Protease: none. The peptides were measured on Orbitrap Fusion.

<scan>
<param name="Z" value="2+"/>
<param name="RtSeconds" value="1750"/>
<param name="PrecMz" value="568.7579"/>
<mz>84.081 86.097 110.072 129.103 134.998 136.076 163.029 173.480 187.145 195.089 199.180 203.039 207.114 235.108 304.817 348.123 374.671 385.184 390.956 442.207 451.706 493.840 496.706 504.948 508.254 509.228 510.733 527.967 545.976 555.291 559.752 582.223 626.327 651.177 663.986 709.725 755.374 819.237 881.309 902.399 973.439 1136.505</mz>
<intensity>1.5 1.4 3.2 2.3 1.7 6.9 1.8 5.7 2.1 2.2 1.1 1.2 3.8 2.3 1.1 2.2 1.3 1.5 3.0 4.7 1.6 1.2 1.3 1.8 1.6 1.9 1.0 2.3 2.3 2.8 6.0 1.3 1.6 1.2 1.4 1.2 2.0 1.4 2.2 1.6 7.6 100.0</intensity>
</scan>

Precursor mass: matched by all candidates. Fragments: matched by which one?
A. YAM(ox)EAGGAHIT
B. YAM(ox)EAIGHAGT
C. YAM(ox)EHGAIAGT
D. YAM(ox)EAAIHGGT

(B)

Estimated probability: 99%
Peaks accounted for: 86.097: imm L/I, 110.072: imm H, 136.076: imm Y, 207.114: a2, 235.108: b2, 348.123: internal AM(ox)E, 385.184: y4, 442.207: y5, 451.706: y9++, 509.228: b10++, 555.291: y6, 559.752: p-H2O++, 582.223: b5, 626.327: y7, 755.374: y8, 902.399: y9, 973.439: y10, 1136.505: p